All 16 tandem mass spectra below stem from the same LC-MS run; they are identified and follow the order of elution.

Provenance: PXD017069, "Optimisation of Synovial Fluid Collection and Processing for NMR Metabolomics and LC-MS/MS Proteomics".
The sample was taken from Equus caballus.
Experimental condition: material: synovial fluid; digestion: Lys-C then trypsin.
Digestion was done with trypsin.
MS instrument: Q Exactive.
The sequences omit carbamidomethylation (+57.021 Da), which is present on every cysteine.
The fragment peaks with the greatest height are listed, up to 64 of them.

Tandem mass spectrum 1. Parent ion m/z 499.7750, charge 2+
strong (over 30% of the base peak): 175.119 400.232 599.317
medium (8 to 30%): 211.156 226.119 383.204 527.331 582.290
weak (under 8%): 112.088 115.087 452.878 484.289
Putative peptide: RVVEDPQR - 0.90
Annotation: imm(R-NH3) (112.088), y1 (175.119), PQ internal (226.119), y3-NH3 (383.204), y3 (400.232), b4 (484.289), b5-NH3 (582.290), b5 (599.317)

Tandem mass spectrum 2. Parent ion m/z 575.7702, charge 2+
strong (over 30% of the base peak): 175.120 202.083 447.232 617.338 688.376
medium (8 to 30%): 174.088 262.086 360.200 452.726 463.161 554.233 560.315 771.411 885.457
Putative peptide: NSNM(+15.99)AGISGQR - 0.99
Annotation: a2 (174.088), y1 (175.120), b2 (202.083), NM(+15.99) internal (262.086), y3 (360.200), y4 (447.232), b4 (463.161), y5 (560.315), y6 (617.338), y7 (688.376), y8-CH4SO (771.411), y9-CH4SO (885.457)

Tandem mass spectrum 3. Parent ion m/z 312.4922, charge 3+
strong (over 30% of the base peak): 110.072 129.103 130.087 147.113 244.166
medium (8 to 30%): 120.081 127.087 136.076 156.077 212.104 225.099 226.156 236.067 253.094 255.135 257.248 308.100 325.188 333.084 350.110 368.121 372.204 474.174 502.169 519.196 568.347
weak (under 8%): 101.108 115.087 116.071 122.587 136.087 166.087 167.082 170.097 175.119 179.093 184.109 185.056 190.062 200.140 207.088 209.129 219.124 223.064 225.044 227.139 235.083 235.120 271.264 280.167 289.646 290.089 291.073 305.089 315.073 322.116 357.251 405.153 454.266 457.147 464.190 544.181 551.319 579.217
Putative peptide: DDHPNLPK - 0.95
Annotation: imm(K) (101.108), imm(H) (110.072), y2++ (122.587), y1-H2O (129.103), y1-NH3 (130.087), y1 (147.113), y2-H2O (226.156), y2-NH3 (227.139), y2 (244.166), PNL internal (325.188), b3-H2O (350.110), y3 (357.251), b3 (368.121), y4-NH3 (454.266), DHPN internal (464.190), y5-NH3 (551.319), y5 (568.347), b5 (579.217)

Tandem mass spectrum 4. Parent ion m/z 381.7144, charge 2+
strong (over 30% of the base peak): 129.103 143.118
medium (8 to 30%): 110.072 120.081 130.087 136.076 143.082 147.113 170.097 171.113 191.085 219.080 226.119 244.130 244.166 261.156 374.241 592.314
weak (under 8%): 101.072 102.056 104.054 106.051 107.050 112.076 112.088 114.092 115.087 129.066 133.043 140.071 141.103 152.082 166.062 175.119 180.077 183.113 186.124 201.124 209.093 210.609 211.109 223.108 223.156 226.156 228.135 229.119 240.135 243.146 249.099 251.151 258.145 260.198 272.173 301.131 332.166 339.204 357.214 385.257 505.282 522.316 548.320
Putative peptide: GISMLNK - 0.99
Annotation: imm(M) (104.054), y1-H2O (129.103), y1-NH3 (130.087), a2 (143.118), y1 (147.113), b2 (171.113), IS-H2O internal (183.113), SM-CO internal (191.085), IS internal (201.124), SM internal (219.080), LN internal (228.135), b3-H2O (240.135), y2-H2O (243.146), y2-NH3 (244.130), b3 (258.145), y2 (261.156), ISM internal (332.166), y3-NH3 (357.214), y3 (374.241), y4 (505.282), y5 (592.314)

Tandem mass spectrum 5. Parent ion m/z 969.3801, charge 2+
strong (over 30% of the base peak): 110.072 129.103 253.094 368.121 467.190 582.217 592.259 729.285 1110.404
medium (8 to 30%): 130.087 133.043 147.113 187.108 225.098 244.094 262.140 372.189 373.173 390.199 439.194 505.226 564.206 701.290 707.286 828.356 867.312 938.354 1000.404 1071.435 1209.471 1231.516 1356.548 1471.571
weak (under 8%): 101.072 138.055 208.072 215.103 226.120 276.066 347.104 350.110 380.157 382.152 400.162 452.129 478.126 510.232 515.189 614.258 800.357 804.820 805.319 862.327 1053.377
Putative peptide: DVDHDFVGDACDSDQDK - 0.99
Annotation: imm(Q) (101.072), imm(H) (110.072), y1-H2O (129.103), y1-NH3 (130.087), imm(C(cam)) (133.043), y1 (147.113), a2 (187.108), b2 (215.103), DH-CO internal (225.098), DQ internal (244.094), DH internal (253.094), y2 (262.140), CD internal (276.066), DAC internal (347.104), DHD internal (368.121), y3-H2O (372.189), y3-NH3 (373.173), y3 (390.199), HDF internal (400.162), a4 (439.194), b4 (467.190), CDSD internal (478.126), y4 (505.226), DHDF internal (515.189), b5-H2O (564.206), b5 (582.217), y5 (592.259), a6 (701.290), y6 (707.286), b6 (729.285), a7 (800.357), y14++ (804.820), y14++ isotope (805.319), b7 (828.356), y15++ (862.327), y7 (867.312), y8 (938.354), b9 (1000.404), y9 (1053.377), b10 (1071.435), y10 (1110.404), y11 (1209.471), y12 (1356.548), y13 (1471.571)

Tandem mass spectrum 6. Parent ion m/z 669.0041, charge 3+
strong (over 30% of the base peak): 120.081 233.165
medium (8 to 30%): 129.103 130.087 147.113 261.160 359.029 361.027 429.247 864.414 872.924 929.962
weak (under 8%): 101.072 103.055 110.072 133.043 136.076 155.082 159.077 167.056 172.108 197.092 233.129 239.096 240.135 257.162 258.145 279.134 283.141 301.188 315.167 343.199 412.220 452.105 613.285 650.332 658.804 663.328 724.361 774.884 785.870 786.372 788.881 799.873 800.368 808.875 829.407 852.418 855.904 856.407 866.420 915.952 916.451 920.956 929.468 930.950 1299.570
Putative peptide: FLSAATDRNRWEEPGQK - 0.90
Annotation: imm(Q) (101.072), imm(F) (120.081), y1-H2O (129.103), y1-NH3 (130.087), y1 (147.113), PG internal (155.082), SA internal (159.077), a2 (233.165), y2-H2O (257.162), y2-NH3 (258.145), b2 (261.160), PGQ internal (283.141), y3-NH3 (315.167), LSAA internal (343.199), y4-NH3 (412.220), y4 (429.247), y10++ (650.332), p-NH3+++ (663.328), b12++ (724.361), b13++ (788.881), y14++ (829.407), y15-NH3++ (864.414), y15++ (872.924), y16++ (929.468), y16++ isotope (929.962)

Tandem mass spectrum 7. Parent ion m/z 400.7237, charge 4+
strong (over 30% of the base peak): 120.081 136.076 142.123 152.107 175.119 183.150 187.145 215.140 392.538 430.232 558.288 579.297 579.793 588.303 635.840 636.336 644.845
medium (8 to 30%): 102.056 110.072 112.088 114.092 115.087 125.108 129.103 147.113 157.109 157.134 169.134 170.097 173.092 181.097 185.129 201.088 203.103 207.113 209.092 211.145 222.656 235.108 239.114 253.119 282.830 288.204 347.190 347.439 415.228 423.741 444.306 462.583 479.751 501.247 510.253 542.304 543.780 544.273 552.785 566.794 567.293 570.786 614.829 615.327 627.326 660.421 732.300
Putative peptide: LTPLAEEMRDRLR - 0.99
Annotation: imm(E) (102.056), imm(R-NH3) (112.088), y1-H2O (157.109), LA-CO internal (157.134), AE-CO internal (173.092), y1 (175.119), PL-CO internal (183.150), LA internal (185.129), a2 (187.145), AE internal (201.088), PL internal (211.145), b2 (215.140), y3++ (222.656), y6+++ (282.830), y2 (288.204), y11++++ (347.190), y11++++ isotope (347.439), y9+++ (392.538), y6-NH3++ (415.228), y6++ (423.741), y10+++ (430.232), y3 (444.306), y11+++ (462.583), y7-NH3++ (479.751), y4-NH3 (542.304), y8-H2O++ (543.780), y8-NH3++ (544.273), y8++ (552.785), y9-H2O++ (579.297), y9-NH3++ (579.793), y9++ (588.303), y10-H2O++ (635.840), y10-NH3++ (636.336), y10++ (644.845)

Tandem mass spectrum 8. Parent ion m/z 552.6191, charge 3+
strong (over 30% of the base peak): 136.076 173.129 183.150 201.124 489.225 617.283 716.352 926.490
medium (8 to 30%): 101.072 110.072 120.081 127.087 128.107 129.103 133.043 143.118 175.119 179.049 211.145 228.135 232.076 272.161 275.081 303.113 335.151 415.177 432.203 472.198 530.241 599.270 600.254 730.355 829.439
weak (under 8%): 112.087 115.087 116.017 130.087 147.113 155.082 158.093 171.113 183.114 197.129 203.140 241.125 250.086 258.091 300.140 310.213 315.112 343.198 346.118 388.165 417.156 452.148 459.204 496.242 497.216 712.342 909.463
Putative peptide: TVAACNLPIVQGPCR - 0.99
Annotation: imm(Q) (101.072), imm(R-NH3) (112.087), GP-CO internal (127.087), imm(C(cam)) (133.043), VA-CO internal (143.118), GP internal (155.082), y1-NH3 (158.093), VA internal (171.113), a2 (173.129), y1 (175.119), b2-H2O (183.114), LP-CO internal (183.150), b2 (201.124), LP internal (211.145), NL internal (228.135), AC internal (232.076), PC internal (258.091), b3 (272.161), CN internal (275.081), AAC internal (303.113), PIV internal (310.213), GPC internal (315.112), y2 (335.151), b4 (343.198), ACN internal (346.118), CNL internal (388.165), y3-NH3 (415.177), AACN internal (417.156), y3 (432.203), ACNL internal (459.204), y4-NH3 (472.198), y4 (489.225), b7-H2O (712.342), y6 (716.352), b7 (730.355), y7 (829.439), y8-NH3 (909.463), y8 (926.490)

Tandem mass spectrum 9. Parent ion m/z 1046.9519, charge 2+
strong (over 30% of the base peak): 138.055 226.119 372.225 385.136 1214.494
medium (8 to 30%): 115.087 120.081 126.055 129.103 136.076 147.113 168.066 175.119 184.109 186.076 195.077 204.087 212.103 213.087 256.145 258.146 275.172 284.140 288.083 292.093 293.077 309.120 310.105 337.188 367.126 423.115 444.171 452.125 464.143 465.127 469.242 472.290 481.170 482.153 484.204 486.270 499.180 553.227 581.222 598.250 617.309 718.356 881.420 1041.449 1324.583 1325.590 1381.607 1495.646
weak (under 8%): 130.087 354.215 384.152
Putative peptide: NPDGDVNGPWCYTMNPQK - 0.99
Annotation: y1-H2O (129.103), y1-NH3 (130.087), imm(Y) (136.076), y1 (147.113), a2 (184.109), b2-NH3 (195.077), b2 (212.103), PD internal (213.087), PQ internal (226.119), PW-CO internal (256.145), y2-NH3 (258.146), y2 (275.172), PW internal (284.140), DGD internal (288.083), b3-H2O (309.120), b3-NH3 (310.105), y3-H2O (354.215), b4-NH3 (367.126), y3 (372.225), b4 (384.152), PDGD internal (385.136), PWC internal (444.171), y4-NH3 (469.242), b5-H2O (481.170), b5-NH3 (482.153), PDGDV internal (484.204), y4 (486.270), b5 (499.180), b6-NH3 (581.222), b6 (598.250), y5 (617.309), y6 (718.356), y7 (881.420), y8 (1041.449), y10 (1324.583), y10 isotope (1325.590), y11 (1381.607), y12 (1495.646)

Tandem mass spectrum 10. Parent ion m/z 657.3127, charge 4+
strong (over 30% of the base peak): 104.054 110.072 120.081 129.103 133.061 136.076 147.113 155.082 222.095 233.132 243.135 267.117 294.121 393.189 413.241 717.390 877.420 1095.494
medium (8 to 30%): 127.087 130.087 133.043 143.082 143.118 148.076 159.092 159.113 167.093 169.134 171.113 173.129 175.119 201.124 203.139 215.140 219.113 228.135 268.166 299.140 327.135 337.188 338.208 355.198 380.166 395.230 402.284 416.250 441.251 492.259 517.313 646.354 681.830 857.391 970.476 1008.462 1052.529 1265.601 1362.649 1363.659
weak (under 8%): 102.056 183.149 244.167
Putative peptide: MYSVNGHAFGSLPGLSMCAEDRVK - 0.90
Annotation: imm(E) (102.056), imm(M) (104.054), imm(H) (110.072), imm(F) (120.081), PG-CO internal (127.087), y1-H2O (129.103), y1-NH3 (130.087), imm(C(cam)) (133.043), imm(Y) (136.076), GL-CO internal (143.118), y1 (147.113), PG internal (155.082), GL internal (171.113), SL-CO internal (173.129), SL internal (201.124), AF internal (219.113), a2 (267.117), LPG internal (268.166), GSLP internal (355.198), NGHA internal (380.166), y3 (402.284), y4 (517.313), y5 (646.354), y12++ (681.830), y6 (717.390), y7 (877.420), y8 (1008.462), y9 (1095.494), y11 (1265.601), y12 (1362.649), y12 isotope (1363.659)

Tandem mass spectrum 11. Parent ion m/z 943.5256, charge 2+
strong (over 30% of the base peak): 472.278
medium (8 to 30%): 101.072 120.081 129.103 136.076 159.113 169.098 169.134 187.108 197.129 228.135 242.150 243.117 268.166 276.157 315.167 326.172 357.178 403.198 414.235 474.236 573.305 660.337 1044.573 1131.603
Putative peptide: VSVQLDISPAFSAVPVEK - 0.90
Annotation: imm(Q) (101.072), imm(F) (120.081), y1-H2O (129.103), a2 (159.113), b2-H2O (169.098), VP-CO internal (169.134), b2 (187.108), VP internal (197.129), VQ internal (228.135), QL internal (242.150), b3-H2O (268.166), y2 (276.157), SVQ internal (315.167), PVE internal (326.172), QLD internal (357.178), SPAF internal (403.198), b4 (414.235), y4 (472.278), PAFSA internal (474.236), PAFSAV internal (573.305), y10 (1044.573), y11 (1131.603)

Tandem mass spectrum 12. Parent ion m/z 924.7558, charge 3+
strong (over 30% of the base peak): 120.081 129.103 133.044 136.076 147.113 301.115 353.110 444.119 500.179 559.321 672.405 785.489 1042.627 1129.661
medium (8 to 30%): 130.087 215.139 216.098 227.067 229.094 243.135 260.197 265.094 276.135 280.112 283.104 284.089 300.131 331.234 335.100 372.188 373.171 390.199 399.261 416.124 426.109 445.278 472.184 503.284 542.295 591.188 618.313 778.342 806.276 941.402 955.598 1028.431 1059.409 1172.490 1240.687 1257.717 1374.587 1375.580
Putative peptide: IEFSCSDGYILIGSTTSYCDIQDK - 0.90
Annotation: imm(F) (120.081), y1-H2O (129.103), y1-NH3 (130.087), imm(C(cam)) (133.044), imm(Y) (136.076), y1 (147.113), a2 (215.139), b2 (243.135), SCS internal (335.100), b3-H2O (372.188), y3-NH3 (373.171), b3 (390.199), y4 (503.284), y5 (618.313), y6 (778.342), y7 (941.402), y8 (1028.431), b9 (1059.409), b10 (1172.490), y12 (1374.587)

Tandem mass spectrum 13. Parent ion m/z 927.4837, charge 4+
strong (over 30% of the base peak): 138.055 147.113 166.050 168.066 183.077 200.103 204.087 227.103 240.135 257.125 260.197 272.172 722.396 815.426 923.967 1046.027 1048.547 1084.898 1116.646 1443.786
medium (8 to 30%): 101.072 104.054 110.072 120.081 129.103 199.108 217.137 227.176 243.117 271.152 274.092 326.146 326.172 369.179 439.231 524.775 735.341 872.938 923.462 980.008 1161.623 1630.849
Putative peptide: AQGSLPEVSNHASILIMLTDGEPTEGVTDRSQILK - 0.90
Annotation: imm(Q) (101.072), imm(M) (104.054), imm(H) (110.072), y1-H2O (129.103), y1 (147.113), b2-NH3 (183.077), PT internal (199.108), b2 (200.103), PE internal (227.103), IL internal (227.176), b3 (257.125), y2 (260.197), b4-H2O (326.146), PEV internal (326.172), b5-H2O (439.231), y13++ (722.396), y15++ (815.426), y16++ (872.938), y17++ (923.462), y17++ isotope (923.967), y18++ (980.008), y10 (1116.646), y13 (1443.786)

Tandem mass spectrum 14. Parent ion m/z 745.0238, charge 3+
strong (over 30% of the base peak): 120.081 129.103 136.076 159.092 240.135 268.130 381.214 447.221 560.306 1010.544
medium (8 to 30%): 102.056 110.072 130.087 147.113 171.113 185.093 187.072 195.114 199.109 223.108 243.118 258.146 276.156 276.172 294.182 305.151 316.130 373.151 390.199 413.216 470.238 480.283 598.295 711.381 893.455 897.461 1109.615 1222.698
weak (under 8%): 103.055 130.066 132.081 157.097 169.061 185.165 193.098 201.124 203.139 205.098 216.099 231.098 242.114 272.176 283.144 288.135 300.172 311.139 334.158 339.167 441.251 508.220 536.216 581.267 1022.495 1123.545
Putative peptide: EGFGYLSPTGTTEFWLGNEK - 0.90
Annotation: a1 (102.056), imm(F) (120.081), y1-H2O (129.103), y1-NH3 (130.087), imm(Y) (136.076), y1 (147.113), imm(W) (159.092), b2-H2O (169.061), b2 (187.072), y2-H2O (258.146), y2 (276.156), b3-H2O (316.130), b4-H2O (373.151), y3 (390.199), y4 (447.221), b5-H2O (536.216), y5 (560.306), y7 (893.455), y8 (1022.495), y9 (1123.545)

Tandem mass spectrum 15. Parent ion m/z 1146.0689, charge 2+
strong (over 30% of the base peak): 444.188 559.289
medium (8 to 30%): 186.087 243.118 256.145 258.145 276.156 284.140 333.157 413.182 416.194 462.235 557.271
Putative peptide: (-17.03)-QFGQILNCNADVYLIPWEK - 0.90
Annotation: GQ internal (186.087), PW-CO internal (256.145), y2-H2O (258.145), y2 (276.156), PW internal (284.140), FGQ internal (333.157), PWE internal (413.182), a4 (416.194), b4 (444.188), y3 (462.235), b5 (557.271), y4 (559.289)

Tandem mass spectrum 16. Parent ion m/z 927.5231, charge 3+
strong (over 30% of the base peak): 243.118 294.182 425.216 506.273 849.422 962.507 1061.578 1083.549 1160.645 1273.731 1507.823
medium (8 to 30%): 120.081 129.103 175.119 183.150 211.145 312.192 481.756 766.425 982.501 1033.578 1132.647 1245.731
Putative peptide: (-17.03)-QVREPGQALVVLPLTITTDFIPSFR - 0.90
Annotation: imm(F) (120.081), y1 (175.119), LP-CO internal (183.150), LP internal (211.145), PLT-H2O internal (294.182), PLT internal (312.192), b8++ (425.216), b9++ (481.756), y4 (506.273), y6 (766.425), b8 (849.422), b9 (962.507), y8 (982.501), a10 (1033.578), b10 (1061.578), y9 (1083.549), a11 (1132.647), b11 (1160.645), a12 (1245.731), b12 (1273.731), y13 (1507.823)